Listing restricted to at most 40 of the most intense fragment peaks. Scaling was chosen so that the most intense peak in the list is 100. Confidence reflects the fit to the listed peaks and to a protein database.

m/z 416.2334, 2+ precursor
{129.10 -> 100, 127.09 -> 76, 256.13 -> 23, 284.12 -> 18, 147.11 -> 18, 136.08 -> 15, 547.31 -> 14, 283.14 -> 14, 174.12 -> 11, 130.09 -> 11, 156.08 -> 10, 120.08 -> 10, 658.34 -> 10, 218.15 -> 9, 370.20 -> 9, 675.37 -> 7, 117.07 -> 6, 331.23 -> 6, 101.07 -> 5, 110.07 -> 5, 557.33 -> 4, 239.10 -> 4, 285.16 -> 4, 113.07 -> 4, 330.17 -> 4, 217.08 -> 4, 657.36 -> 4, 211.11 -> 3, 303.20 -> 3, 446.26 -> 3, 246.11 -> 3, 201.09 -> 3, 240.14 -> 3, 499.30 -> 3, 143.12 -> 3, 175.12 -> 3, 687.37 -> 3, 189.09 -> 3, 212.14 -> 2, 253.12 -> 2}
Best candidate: (cam)-VQTDLAK (highly likely)
Chemical formula: C35H62N10O13
Precursor mass error: +3.0 ppm
Share of listed intensity explained: 45%
Backbone bonds with an ion: 6 of 6
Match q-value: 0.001
From protein: Alpha-2-macroglobulin-like protein 1 (A2ML1, A8K2U0)
Organism: Homo sapiens
Order taken from the database: none
Marked peaks: 101.07 = imm Q; 129.10 = a_1; 130.09 = y_1-NH3; 147.11 = y_1; 189.09 = internal TD-CO; 217.08 = internal TD; 218.15 = y_2; 285.16 = b_2; 330.17 = internal TDL; 331.23 = y_3; 446.26 = y_4; 547.31 = y_5; 657.36 = y_6-H2O; 658.34 = y_6-NH3; 675.37 = y_6

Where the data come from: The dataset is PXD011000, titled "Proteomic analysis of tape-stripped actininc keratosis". The biological source of the sample is Homo sapiens. Experimental condition: material: skin stratum corneum (tape strip); clinical group: actinic keratosis lesion. Protein cleavage by trypsin. Peptides were fragmented with HCD and the spectra were recorded on Q Exactive.